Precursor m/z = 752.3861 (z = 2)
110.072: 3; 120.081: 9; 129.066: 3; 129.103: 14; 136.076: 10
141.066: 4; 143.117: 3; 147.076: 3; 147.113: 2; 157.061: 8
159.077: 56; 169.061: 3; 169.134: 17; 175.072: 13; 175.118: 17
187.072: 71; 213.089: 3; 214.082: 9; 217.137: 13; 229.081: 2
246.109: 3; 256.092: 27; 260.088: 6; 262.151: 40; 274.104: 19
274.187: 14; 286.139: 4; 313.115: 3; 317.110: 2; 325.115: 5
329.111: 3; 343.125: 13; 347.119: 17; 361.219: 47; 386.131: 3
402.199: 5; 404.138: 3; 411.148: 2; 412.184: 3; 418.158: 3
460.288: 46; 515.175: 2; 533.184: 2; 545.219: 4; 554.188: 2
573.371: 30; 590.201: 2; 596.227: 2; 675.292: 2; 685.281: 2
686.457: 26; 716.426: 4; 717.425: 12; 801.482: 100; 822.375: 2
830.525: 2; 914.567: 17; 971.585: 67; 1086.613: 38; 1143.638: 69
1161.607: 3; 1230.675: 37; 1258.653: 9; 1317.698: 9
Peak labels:
y7	801.482
b2	187.072
y11	1143.638
y9	971.585
a2	159.077
y3	361.219
y4	460.288
y2	262.151
y10	1086.613
y12	1230.675
y5	573.371
b3-H2O	256.092
y6	686.457
b3	274.104
y8	914.567
internal-SSGD	347.119
y1	175.118
internal-SS	175.072
b4-H2O	343.125
y13	1317.698
internal-SS-H2O	157.061
internal-SGD	260.088
internal-DGI	286.139
internal-SS-CO	147.076
a3	246.109
b5	418.158
b2-H2O	169.061
b6	533.184
b7	590.201
b8-H2O	685.281
internal-SGDG	317.110
b6-H2O	515.175
Candidates:
#1 DASSGDGIDLLVVSR | almost certain
Mods: none
Precursor mass error: -0.0 ppm
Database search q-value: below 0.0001
From protein: Proteasome subunit beta (psmB1, A0A060HGL0)
Protein's organism: Nitrososphaera viennensis
Precursor neutral mass: 1502.758 Da
Order not shown by the fragments: D1-A2

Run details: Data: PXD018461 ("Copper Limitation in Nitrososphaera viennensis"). Derived from Nitrososphaera viennensis EN76. Recorded for this sample: strain: EN76; material: cells; treatment: copper limitation (TETA chelator); time: 13 days; extract: TRIzol protein extract. Proteolysis: trypsin. Instrument: Q Exactive Plus. The peak lists were processed by MaxQuant, which moves fragments of known charge to their 1+ m/z.